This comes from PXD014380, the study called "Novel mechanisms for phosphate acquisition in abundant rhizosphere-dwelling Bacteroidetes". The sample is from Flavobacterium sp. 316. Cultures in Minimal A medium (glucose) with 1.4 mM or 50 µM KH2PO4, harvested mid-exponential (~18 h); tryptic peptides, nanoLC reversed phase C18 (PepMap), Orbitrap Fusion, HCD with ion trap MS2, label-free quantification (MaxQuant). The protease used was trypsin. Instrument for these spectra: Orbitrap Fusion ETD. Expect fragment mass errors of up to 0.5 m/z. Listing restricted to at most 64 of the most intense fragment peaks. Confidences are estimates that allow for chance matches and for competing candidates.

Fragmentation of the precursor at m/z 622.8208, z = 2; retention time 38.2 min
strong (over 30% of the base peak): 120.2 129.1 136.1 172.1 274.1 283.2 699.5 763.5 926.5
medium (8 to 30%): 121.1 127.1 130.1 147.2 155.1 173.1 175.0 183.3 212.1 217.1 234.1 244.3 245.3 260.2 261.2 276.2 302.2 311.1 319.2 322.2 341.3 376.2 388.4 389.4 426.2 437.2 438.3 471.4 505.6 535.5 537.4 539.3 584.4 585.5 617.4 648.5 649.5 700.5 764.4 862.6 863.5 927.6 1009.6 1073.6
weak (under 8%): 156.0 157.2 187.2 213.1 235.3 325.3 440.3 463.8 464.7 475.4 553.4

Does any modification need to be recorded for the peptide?
Yes, list oxidation on M7.

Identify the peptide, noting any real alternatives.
{"GNFYDLM(+15.99)KLK": 0.99}

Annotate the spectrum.
120.2: imm(F) | 129.1: y1-H2O | 136.1: imm(Y) | 147.2: y1 | 155.1: b2-NH3 | 172.1: b2 | 260.2: y2 | 302.2: b3-NH3 | 319.2: b3 | 388.4: y3 | 463.8: y7++ | 535.5: y4 | 537.4: y8++ | 648.5: y5 | 649.5: y5 M+1 | 763.5: y6 | 764.4: y6 M+1 | 926.5: y7 | 927.6: y7 M+1 | 1073.6: y8